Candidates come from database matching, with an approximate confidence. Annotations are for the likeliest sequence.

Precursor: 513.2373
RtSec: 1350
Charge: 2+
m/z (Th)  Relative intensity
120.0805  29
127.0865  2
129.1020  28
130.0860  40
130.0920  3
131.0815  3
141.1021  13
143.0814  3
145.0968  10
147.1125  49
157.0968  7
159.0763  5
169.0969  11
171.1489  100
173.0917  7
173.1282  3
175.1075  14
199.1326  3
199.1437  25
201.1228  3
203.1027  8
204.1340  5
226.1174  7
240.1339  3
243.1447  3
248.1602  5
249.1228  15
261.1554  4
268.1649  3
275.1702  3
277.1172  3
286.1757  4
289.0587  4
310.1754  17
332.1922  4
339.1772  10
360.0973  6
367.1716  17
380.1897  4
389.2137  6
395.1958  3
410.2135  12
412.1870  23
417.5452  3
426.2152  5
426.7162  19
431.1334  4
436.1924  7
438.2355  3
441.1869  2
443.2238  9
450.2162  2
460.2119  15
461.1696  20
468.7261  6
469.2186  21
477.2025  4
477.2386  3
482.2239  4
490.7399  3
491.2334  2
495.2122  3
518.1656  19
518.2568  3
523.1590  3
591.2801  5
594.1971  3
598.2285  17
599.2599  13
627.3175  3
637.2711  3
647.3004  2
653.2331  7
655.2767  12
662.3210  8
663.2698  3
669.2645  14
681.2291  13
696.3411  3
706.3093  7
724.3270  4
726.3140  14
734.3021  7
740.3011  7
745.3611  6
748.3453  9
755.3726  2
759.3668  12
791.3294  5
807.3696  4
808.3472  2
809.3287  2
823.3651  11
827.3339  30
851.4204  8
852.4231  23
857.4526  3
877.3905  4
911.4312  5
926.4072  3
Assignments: 129.10: y1-H2O; 130.09: y1-NH3; 147.11: y1; 175.11: a2; 203.10: b2; 248.16: y2; 380.19: y7-CH4SO++; 395.20: y3; 412.19: y7++; 591.28: y5-CH4SO; 637.27: y5-H2O; 655.28: y5; 662.32: y6-CH4SO; 726.31: y6; 759.37: y7-CH4SO; 823.37: y7
Proposed peptide: TTPAMEM[Oxidation]TK
Estimated confidence: 80%
Close rivals: TTPAM[Oxidation]EMTK (prob. 10%)
The doubt is over which residue is modified.
Measured neutral mass: 1024.460 Da

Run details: In terms of species, the sample is from Marchantia polymorpha. enzyme=trypsin. MS/MS on Orbitrap Exploris 480, fragmentation by HCD.